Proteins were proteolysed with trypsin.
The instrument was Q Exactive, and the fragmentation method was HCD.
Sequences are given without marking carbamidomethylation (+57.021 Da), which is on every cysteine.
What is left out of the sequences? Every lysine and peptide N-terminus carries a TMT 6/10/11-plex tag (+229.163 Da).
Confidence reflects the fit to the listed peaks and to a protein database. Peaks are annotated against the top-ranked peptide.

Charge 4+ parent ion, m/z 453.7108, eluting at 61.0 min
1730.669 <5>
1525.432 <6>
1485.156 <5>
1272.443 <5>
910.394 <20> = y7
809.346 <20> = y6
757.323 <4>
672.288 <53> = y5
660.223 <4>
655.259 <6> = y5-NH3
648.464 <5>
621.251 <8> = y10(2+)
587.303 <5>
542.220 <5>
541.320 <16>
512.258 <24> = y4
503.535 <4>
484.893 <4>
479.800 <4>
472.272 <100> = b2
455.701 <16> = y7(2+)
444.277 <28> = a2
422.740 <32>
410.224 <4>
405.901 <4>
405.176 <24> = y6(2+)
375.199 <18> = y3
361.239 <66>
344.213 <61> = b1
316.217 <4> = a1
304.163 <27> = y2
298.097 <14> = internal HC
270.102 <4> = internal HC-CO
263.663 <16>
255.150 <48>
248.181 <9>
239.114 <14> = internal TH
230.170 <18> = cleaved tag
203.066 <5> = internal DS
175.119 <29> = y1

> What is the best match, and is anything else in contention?
NQVDSETHCHAER
Estimated confidence: 0.99
Alternatives: -

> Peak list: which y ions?
y1, y2, y3, y4, y5, y6, y7 and y10.

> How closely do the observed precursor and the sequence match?
Referenced to the computed m/z of 453.7128, the error is -4.3 ppm.

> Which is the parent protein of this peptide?
DNA dC->dU-editing enzyme APOBEC-3C (APOBEC3C, Q9NRW3), residues 57 to 69.

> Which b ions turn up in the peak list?
b1 and b2.